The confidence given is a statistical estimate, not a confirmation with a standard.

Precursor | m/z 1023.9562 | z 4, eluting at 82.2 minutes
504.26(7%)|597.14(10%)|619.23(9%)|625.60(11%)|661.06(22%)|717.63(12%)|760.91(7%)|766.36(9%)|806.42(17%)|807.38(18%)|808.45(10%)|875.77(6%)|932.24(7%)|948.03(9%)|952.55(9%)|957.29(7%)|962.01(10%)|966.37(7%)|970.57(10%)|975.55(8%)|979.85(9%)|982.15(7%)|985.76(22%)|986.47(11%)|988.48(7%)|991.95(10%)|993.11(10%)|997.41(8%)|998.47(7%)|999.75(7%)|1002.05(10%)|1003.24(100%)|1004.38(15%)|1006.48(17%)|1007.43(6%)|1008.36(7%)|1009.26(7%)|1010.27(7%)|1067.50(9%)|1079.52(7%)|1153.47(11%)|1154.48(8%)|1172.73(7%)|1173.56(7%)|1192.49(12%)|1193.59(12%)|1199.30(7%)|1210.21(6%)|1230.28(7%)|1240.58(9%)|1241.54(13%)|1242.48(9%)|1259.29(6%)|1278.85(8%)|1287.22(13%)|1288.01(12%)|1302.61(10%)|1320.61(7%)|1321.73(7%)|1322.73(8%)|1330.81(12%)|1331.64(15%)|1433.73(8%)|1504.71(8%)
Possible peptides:
- [+304.2071]-LSGEGDTDLGALSNDGSDDGPSVMDETSNDAFDSLER - fairly high
Modifications: a TMTpro tag on the N-terminus
Mass error: +3.0 ppm
Bonds covered: 13 of 36
Protein's organism: Homo sapiens
Neutral mass: 4091.796 Da
Fragment matches: {"y(4)+": 504.26, "y(5)+": 619.23, "y(6)+": 766.36, "y(8)+": 952.55, "y(10)+": 1153.47, "y(18)++": 985.76, "y(22)++": 1172.73, "y(23)++": 1230.28, "y(24)++": 1287.22, "y(25)++": 1330.81, "b(8)+": 1079.52, "b(9)+": 1192.49, "b(11)+": 1320.61, "b(11)++": 661.06, "b(12)+": 1433.73, "b(11)-H2O+": 1302.61, "y(10)+ isotope": 1154.48, "b(11)+ isotope": 1321.73}

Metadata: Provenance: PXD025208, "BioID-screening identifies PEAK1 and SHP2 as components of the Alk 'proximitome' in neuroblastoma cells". The sample under study is from Homo sapiens. The sample: strain: neuroblastoma cell line expressing inducible ALK-BirA*; material: cells; extract: streptavidin pull-down of biotinylated proteins. Enzyme used for proteolysis: trypsin. The measurements used Orbitrap Fusion Lumos as the mass spectrometer and CID for fragmentation. Fragment m/z values are accurate only to about 0.5.